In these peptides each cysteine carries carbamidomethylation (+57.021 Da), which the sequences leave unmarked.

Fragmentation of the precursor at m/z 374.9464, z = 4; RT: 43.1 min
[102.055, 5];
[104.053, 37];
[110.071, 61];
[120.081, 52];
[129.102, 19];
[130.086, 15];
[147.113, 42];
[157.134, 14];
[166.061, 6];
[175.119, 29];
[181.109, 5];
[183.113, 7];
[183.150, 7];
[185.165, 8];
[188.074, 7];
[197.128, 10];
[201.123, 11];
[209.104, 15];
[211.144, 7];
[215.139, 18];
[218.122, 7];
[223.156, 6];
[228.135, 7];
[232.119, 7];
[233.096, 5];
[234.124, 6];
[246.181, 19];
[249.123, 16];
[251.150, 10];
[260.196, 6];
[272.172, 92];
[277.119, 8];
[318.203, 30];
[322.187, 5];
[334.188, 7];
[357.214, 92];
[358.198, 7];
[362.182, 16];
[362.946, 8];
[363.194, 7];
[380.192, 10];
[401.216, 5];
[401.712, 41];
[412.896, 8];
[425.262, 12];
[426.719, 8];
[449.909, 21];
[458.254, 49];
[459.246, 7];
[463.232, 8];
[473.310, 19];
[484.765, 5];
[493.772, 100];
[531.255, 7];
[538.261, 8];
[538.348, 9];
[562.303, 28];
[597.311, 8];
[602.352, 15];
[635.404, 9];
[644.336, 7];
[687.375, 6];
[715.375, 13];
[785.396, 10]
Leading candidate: MELHALSTGREPR
Confidence in the match: 99%
Mods: none
Formula: C62H105N21O20S
Matched intensity: 50%
Bonds covered: 9 of 12
Precursor neutral mass: 1495.756 Da
Peak identities: 493.772 (y9(2+)); 272.172 (y2); 110.071 (immonium H); 458.254 (y8(2+)); 401.712 (y7(2+)); 104.053 (immonium M); 175.119 (y1); 562.303 (y10(2+)); 362.182 (int(ELH-18)); 209.104 (int(HA)); 201.123 (int(LS)); 785.396 (y7-17); 251.150 (int(LH)); 380.192 (int(ELH)); 412.896 (y11(3+)); 597.311 (y5-17); 358.198 (y6(2+)); 183.113 (int(LS-18)); 223.156 (int(LH-28)); 233.096 (a2); 181.109 (int(HA-28)); 322.187 (int(LHA)); 102.055 (immonium E); 401.216 (y3); 484.765 (y9-18(2+))

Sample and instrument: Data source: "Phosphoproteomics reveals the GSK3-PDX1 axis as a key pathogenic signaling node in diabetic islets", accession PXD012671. The study's record names Homo sapiens and Mus musculus. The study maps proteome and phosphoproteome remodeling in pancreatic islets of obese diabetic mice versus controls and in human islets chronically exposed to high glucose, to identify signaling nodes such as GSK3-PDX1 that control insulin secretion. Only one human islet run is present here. Peptides were generated by digestion with trypsin. Peptides were fragmented with HCD and the spectra were recorded on Q Exactive.